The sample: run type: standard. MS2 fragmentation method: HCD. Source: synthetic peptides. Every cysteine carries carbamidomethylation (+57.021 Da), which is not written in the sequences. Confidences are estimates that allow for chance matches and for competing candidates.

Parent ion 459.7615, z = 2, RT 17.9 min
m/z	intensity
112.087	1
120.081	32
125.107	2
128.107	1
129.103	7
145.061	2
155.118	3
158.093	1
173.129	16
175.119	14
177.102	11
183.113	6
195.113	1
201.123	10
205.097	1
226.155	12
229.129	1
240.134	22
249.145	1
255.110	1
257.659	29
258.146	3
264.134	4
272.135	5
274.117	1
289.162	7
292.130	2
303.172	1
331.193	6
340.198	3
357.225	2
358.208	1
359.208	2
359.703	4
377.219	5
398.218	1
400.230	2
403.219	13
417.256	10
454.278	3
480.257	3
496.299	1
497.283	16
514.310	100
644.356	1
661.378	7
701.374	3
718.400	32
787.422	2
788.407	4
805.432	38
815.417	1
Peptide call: LSGFPKNR
Probability correct: 0.99
PTMs: none | Monoisotopic mass: 917.5083 Da | Bond coverage: 7 of 7
Fragment assignments:
Imm-R-17	112.087
Imm-F	120.081
int. SG	145.061
y1-17	158.093
a2	173.129
y1	175.119
int. GF-28	177.102
b2-18	183.113
b2	201.123
int. GF	205.097
int. PK	226.155
b3-18	240.134
y4-17(2+)	249.145
y4(2+)	257.659
b3	258.146
y2-17	272.135
int. SGF-18	274.117
y2	289.162
int. SGF	292.130
y5(2+)	331.193
int. PKN	340.198
y6(2+)	359.703
y3-17	400.230
y7(2+)	403.219
y3	417.256
y4-18	496.299
y4-17	497.283
y4	514.310
y5-17	644.356
y5	661.378
y6-17	701.374
y6	718.400
y7-18	787.422
y7-17	788.407
y7	805.432